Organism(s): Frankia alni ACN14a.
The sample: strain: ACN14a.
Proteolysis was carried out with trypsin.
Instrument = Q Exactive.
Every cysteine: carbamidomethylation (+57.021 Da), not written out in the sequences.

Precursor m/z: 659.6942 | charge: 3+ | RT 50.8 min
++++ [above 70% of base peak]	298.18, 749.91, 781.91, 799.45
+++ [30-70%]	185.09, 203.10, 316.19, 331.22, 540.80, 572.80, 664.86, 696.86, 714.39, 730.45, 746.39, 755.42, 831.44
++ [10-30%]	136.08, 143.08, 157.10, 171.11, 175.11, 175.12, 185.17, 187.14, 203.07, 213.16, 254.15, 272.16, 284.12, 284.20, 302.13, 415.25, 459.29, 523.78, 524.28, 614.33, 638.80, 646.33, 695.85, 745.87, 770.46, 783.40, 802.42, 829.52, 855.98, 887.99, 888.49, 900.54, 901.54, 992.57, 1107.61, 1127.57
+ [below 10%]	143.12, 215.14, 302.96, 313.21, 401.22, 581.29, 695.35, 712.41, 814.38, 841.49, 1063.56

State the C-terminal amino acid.
That is arginine (R).

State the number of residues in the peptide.
Number of residues: 19.

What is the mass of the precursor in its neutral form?
1976.061 Da = 3 × (m/z − 1.00728).

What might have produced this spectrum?
TTIVAVTFPGGVIM(ox)AGDRR (fairly high)

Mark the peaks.
143.12 -> int(VA-CO), 157.10 -> int(GV), 171.11 -> int(VA), 175.11 -> a2, 175.12 -> y1, 185.09 -> b2-H2O, 185.17 -> int(IV-CO), 187.14 -> int(TI-CO), 203.10 -> b2, 213.16 -> int(IV), 215.14 -> int(TI), 254.15 -> int(AVT-H2O), 272.16 -> int(AVT), 284.20 -> int(IVA), 298.18 -> b3-H2O, 313.21 -> y2-H2O, 316.19 -> b3, 331.22 -> y2, 415.25 -> b4, 540.80 -> y11-CH4SO++, 572.80 -> y11++, 614.33 -> y12-CH4SO++, 646.33 -> y12++, 664.86 -> y13-CH4SO++, 696.86 -> y13++, 714.39 -> y14-CH4SO++, 746.39 -> y14++, 749.91 -> y15-CH4SO++, 781.91 -> y15++, 799.45 -> y16-CH4SO++, 831.44 -> y16++, 855.98 -> y17-CH4SO++, 887.99 -> y17++, 888.49 -> y17++ M+1, 1127.57 -> y11-NH3

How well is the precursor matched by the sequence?
The m/z calculates to 659.6911, so the error is +4.8 ppm.